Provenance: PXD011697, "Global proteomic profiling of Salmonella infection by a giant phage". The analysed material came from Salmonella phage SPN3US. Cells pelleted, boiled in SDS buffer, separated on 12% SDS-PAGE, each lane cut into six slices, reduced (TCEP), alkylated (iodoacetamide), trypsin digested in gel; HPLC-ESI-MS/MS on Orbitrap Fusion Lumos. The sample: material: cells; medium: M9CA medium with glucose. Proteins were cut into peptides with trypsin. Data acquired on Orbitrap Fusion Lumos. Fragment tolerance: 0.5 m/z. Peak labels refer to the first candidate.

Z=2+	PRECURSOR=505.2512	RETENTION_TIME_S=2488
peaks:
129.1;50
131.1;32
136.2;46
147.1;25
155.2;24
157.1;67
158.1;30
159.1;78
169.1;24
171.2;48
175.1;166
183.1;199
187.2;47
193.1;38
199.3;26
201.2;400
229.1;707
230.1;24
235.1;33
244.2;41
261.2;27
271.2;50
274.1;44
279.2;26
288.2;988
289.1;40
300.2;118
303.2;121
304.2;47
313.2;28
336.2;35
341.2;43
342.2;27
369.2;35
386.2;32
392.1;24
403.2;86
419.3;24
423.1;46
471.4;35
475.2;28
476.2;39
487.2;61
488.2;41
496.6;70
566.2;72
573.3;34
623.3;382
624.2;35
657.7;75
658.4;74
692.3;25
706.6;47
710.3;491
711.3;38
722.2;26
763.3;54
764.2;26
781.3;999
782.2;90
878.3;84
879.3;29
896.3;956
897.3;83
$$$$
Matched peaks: {"y1": 175.1, "y2": 288.2, "y3": 403.2, "y4": 566.2, "y5": 623.3, "y6": 710.3, "y7": 781.3, "y8": 896.3, "b2": 229.1, "b3": 300.2, "b7": 722.2, "y1-H2O": 157.1, "y3-NH3": 386.2, "y5-H2O 2+": 303.2, "y6-H2O": 692.3, "y7-H2O": 763.3, "y8-H2O": 878.3, "b4-H2O": 369.2, "a2": 201.2, "y5 M+1": 624.2, "y6 M+1": 711.3, "y7 M+1": 782.2, "y8 M+1": 897.3}
Leading candidate: IDASGYDIR [99%]
Modifications: none | Chemical formula: C43H68N12O16 | Calculated monoisotopic mass: 1008.4876 Da | Mass error: +0.2 ppm | Explained intensity: 77% | Backbone bonds with an ion: 8 of 8 | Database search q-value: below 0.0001 | Order taken from the database: none